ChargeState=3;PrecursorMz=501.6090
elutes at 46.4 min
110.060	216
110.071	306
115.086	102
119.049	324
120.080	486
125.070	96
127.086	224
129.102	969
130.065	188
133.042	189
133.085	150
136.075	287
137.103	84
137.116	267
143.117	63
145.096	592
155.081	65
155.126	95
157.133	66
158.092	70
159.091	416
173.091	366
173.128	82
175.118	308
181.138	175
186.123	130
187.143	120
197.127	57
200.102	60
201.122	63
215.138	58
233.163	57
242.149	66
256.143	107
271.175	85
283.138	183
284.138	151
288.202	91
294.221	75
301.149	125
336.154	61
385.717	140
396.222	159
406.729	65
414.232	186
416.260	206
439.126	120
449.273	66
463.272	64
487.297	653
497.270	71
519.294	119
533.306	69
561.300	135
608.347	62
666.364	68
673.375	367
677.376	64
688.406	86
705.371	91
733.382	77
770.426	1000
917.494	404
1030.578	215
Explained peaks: 175.118 is y1, 288.202 is y2, 416.260 is y3, 487.297 is y4, 673.375 is y5, 770.426 is y6, 385.717 is y6^2+, 917.494 is y7, 1030.578 is y8, 608.347 is y10^2+, 173.091 is b2, 733.382 is b7, 158.092 is y1-NH3, 271.175 is y2-NH3, 155.081 is b2-H2O, 145.096 is a2, 186.123 is internal GK, 200.102 is internal AQ, 242.149 is internal QI, 256.143 is internal PW-CO, 284.138 is internal PW, 301.149 is internal N[+0.9840]GK, 414.232 is internal N[+0.9840]GKL, 120.080 is imm F, 159.091 is imm W
Top hit: ATN[+0.9840]GKLFPWAQIR
Confidence in the match: very strong
Competing matches: none close
Calculated monoisotopic mass: 1501.8041 Da; Share of listed intensity explained: 53%; Species: Homo sapiens; Measured neutral mass: 1501.805 Da; Residues whose order the peaks leave open: A1-T2, G4-K5

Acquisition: Organism of origin: Homo sapiens. The study asks how the phosphatase POPX2 influences later stages of cancer metastasis, possibly through angiogenesis. The secretome of POPX2-knockdown and control MDA-MB-231 breast cancer cells was compared by SILAC quantitative proteomics, with three sample sets each split into fractions. Sample conditions: strain: MDA-MB-231; material: conditioned medium (secretome); method: SILAC, Q Exactive. The method of fragmentation was HCD.